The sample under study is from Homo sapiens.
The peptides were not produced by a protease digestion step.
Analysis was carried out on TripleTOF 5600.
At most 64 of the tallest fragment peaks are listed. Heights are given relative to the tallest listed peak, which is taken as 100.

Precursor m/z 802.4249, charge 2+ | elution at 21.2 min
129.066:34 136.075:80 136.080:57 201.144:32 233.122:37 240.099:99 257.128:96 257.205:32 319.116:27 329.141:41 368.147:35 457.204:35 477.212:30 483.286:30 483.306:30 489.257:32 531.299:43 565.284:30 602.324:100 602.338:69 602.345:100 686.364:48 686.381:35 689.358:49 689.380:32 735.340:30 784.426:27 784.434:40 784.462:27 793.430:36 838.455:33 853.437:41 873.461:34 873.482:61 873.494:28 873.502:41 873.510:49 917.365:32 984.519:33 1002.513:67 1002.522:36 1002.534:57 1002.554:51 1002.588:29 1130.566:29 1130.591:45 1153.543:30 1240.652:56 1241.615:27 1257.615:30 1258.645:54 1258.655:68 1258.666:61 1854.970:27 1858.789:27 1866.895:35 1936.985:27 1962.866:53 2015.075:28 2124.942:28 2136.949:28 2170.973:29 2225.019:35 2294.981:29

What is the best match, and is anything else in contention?
ATGKMLSLAEQQLVD
ID confidence: 99%

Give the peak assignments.
457.20 AEQQ internal, 489.26 b5+, 602.32 y5+, 602.34 b6+, 686.36 b13++, 689.36 b7+, 784.43 b8-H2O+, 793.43 p-H2O++, 873.48 b9+, 984.52 b10-H2O+, 1002.51 y9+, 1002.53 b10+, 1130.59 b11+, 1240.65 b12-H2O+, 1241.62 b12-NH3+, 1258.65 b12+

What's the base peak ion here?
The peak at m/z 602.324 is the ion y5+, which here means the last 5 residues (QQLVD), charge 1+.